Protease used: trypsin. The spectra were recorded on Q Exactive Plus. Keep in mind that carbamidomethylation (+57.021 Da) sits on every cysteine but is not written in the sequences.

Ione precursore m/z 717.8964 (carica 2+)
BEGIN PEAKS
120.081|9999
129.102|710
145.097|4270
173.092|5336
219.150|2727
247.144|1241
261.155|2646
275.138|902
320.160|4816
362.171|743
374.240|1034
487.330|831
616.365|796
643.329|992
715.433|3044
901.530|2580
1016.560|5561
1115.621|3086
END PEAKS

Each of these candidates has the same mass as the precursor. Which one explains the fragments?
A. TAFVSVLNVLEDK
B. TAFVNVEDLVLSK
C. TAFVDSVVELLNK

The answer is C. Matched b and y ions per candidate: 4 for A, 4 for B and 9 for C.

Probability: 99%
Fragment annotation:
imm(F): 120.081
y1-H2O: 129.102
a2: 145.097
b2: 173.092
internal FV-CO: 219.150
internal FV: 247.144
y2: 261.155
b3: 320.160
internal FVD: 362.171
y3: 374.240
y5: 616.365
y6: 715.433
y8: 901.530
y9: 1016.560
y10: 1115.621